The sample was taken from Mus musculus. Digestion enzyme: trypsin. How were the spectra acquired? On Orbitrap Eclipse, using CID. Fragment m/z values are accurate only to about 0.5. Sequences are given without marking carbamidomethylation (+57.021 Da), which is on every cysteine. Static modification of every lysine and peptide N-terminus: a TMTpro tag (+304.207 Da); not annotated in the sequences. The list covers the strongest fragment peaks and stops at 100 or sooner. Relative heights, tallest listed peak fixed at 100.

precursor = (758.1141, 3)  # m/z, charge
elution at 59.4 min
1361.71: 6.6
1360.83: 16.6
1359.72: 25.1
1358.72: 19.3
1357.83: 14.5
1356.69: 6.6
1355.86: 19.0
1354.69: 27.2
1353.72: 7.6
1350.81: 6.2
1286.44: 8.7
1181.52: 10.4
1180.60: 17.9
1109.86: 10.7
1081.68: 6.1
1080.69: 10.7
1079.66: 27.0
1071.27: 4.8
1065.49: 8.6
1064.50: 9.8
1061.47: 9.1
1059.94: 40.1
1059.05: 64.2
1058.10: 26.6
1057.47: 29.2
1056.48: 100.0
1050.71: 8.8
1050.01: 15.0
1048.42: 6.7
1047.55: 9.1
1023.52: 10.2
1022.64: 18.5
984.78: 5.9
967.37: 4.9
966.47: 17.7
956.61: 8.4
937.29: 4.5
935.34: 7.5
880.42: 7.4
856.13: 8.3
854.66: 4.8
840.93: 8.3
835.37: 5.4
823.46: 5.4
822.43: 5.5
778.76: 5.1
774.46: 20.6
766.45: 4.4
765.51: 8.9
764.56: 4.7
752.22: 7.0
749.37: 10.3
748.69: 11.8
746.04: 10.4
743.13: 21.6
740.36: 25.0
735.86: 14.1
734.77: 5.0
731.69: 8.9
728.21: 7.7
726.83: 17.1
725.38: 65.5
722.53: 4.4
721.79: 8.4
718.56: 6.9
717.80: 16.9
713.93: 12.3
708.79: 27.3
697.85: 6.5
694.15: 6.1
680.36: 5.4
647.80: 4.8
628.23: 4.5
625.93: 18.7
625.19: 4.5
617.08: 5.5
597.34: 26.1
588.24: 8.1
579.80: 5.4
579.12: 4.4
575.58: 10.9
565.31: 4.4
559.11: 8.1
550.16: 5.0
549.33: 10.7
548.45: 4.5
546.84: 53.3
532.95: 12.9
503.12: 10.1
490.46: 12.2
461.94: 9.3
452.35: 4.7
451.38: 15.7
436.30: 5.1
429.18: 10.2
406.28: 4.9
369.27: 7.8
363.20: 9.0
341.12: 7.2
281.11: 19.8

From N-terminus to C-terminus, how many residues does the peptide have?
17 residues.

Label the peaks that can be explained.
363.20 is y7^2+, 369.27 is b1^2+, 461.94 is b3^2+, 490.46 is b4^2+, 546.84 is b5^2+, 597.34 is b6^2+, 625.93 is b7^2+, 628.23 is y6, 725.38 is y7, 740.36 is y15^2+, 765.51 is b10-H2O^2+, 774.46 is b10^2+, 1022.64 is y10, 1023.52 is y10 isotope, 1050.01 is b16^2+, 1079.66 is y11, 1080.69 is y11 isotope, 1180.60 is y12, 1181.52 is y12 isotope, 1350.81 is y14

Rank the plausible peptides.
KGQGLTGPSLPPGTPTR, 0.99